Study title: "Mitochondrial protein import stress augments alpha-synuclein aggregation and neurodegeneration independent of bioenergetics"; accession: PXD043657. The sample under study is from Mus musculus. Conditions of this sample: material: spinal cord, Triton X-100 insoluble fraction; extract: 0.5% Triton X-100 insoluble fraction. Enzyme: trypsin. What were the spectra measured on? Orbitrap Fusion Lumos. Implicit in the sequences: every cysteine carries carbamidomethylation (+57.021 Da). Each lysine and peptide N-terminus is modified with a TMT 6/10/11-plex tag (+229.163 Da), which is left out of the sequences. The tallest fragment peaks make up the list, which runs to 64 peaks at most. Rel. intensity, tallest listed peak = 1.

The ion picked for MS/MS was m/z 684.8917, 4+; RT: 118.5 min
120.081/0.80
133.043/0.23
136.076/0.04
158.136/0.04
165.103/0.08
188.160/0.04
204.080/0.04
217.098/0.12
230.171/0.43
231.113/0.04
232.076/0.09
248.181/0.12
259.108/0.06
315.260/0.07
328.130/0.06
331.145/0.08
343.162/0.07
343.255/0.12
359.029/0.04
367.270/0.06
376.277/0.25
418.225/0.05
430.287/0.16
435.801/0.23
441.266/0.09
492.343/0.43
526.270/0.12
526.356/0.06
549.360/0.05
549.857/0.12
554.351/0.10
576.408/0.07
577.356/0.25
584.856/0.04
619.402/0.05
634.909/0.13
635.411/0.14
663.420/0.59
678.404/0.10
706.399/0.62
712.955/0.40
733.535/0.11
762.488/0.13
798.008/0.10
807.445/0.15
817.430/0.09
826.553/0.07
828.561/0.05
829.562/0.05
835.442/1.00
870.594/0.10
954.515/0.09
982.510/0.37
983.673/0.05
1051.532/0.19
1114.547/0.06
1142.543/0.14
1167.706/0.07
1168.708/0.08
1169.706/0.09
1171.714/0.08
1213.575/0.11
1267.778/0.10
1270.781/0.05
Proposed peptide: ISFEEFCAVVGGLDIHKK [99%]
Mods: only the fixed ones; Molecular formula: C117[13C]12H205N26[15N]3O33S; Mass error: +3.2 ppm; Backbone bonds with an ion: 16 of 17
Assignments:
120.081/0.80 "imm F"
133.043/0.23 "imm C(cam)"
136.076/0.04 "n/a"
158.136/0.04 "n/a"
165.103/0.08 "n/a"
188.160/0.04 "n/a"
204.080/0.04 "CA-CO internal"
217.098/0.12 "n/a"
230.171/0.43 "intact tag"
231.113/0.04 "n/a"
232.076/0.09 "CA internal"
248.181/0.12 "n/a"
259.108/0.06 "n/a"
315.260/0.07 "a(1)"
328.130/0.06 "n/a"
331.145/0.08 "CAV internal"
343.162/0.07 "GGLD internal"
343.255/0.12 "b(1)"
359.029/0.04 "n/a"
367.270/0.06 "y(2)^2"
376.277/0.25 "y(1)"
418.225/0.05 "n/a"
430.287/0.16 "b(2)"
435.801/0.23 "y(3)^2"
441.266/0.09 "n/a"
492.343/0.43 "y(4)^2"
526.270/0.12 "n/a"
526.356/0.06 "n/a"
549.360/0.05 "a(3)"
549.857/0.12 "y(5)^2"
554.351/0.10 "n/a"
576.408/0.07 "n/a"
577.356/0.25 "b(3)"
584.856/0.04 "n/a"
619.402/0.05 "n/a"
634.909/0.13 "y(7)^2"
635.411/0.14 "y(7)^2+i"
663.420/0.59 "y(8)^2"
678.404/0.10 "a(4)"
706.399/0.62 "b(4)"
712.955/0.40 "y(9)^2"
733.535/0.11 "y(2)"
762.488/0.13 "y(10)^2"
798.008/0.10 "y(11)^2"
807.445/0.15 "a(5)"
817.430/0.09 "b(5)-H2O"
826.553/0.07 "n/a"
828.561/0.05 "n/a"
829.562/0.05 "n/a"
835.442/1.00 "b(5)"
870.594/0.10 "y(3)"
954.515/0.09 "a(6)"
982.510/0.37 "b(6)"
983.673/0.05 "y(4)"
1051.532/0.19 "n/a"
1114.547/0.06 "a(7)"
1142.543/0.14 "b(7)"
1167.706/0.07 "n/a"
1168.708/0.08 "n/a"
1169.706/0.09 "n/a"
1171.714/0.08 "n/a"
1213.575/0.11 "b(8)"
1267.778/0.10 "n/a"
1270.781/0.05 "n/a"